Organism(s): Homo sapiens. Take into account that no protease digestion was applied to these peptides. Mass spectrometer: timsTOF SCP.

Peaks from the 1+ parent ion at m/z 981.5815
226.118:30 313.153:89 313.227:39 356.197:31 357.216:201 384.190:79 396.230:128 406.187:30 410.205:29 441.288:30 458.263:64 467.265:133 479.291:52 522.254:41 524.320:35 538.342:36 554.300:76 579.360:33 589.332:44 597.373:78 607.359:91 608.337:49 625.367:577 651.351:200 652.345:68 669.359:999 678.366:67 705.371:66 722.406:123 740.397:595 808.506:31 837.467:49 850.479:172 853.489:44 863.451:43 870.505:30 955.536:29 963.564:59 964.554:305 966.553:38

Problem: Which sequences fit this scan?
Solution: KIAPNTPQL
Posterior probability: 0.99

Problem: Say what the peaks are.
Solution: 226.12 int. PQ, 313.15 int. PNT, 313.23 b3, 357.22 y3, 384.19 int. APNT, 396.23 int. IAPN, 410.21 int. PNTP, 458.26 y4, 524.32 b5, 554.30 y5-18, 597.37 a6, 607.36 b6-18, 608.34 b6-17, 625.37 b6, 651.35 y6-18, 652.35 y6-17, 669.36 y6, 740.40 y7, 850.48 b8, 853.49 y8, 963.56 precursor-18, 964.55 precursor-17

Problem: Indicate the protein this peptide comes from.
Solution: BOS complex subunit NOMO1 (NOMO1, Q15155), residues 392 to 400; it is shared, with other genes numbering 2.

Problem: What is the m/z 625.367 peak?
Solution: Identity of m/z 625.367: b6 - the first 6 residues (KIAPNT), charge 1+.